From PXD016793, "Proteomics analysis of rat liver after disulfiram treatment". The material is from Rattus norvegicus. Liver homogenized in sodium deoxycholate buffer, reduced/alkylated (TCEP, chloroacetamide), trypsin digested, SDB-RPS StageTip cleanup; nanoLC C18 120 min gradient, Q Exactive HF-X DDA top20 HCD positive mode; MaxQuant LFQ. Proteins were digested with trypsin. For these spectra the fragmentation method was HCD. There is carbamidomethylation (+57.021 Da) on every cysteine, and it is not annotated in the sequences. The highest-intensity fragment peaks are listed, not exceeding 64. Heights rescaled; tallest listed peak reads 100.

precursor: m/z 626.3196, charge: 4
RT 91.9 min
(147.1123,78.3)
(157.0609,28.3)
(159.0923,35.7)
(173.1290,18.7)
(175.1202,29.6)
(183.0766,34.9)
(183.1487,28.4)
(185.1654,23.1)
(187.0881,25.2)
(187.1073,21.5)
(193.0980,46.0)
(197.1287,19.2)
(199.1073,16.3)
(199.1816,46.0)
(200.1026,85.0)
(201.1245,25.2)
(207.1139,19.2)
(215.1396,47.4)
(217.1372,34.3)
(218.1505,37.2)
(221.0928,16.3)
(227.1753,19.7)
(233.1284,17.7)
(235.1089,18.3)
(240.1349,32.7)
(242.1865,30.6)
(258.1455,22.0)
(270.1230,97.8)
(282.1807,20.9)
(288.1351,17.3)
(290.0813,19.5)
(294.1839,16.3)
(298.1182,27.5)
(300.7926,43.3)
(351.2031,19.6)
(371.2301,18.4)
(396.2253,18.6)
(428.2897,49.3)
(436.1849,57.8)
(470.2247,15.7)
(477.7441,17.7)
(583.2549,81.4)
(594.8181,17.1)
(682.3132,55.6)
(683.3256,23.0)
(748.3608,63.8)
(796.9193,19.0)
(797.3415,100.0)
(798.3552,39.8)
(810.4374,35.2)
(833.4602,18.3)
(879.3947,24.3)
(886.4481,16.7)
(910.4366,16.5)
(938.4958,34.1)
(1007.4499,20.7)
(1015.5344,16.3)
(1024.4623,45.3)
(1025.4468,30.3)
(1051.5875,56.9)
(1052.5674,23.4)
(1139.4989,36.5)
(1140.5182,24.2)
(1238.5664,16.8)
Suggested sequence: LKELSEKGELHVDNIDVFCEK
Certainty: 99%
PTMs: only the fixed ones
Chemical formula: C109H176N28O37S
Monoisotopic mass: 2501.2472 Da
Cleavages seen: 11 of 20
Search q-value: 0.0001
Fragment ions:
| m/z | ion |
|---|---|
| 147.1123 | y1 |
| 242.1865 | b2 |
| 258.1455 | y2-H2O |
| 371.2301 | b3 |
| 436.1849 | y3 |
| 583.2549 | y4 |
| 682.3132 | y5 |
| 796.9193 | b14^2+ |
| 797.3415 | y6 |
| 910.4366 | y7 |
| 1007.4499 | y8-NH3 |
| 1024.4623 | y8 |
| 1139.4989 | y9 |
| 1238.5664 | y10 |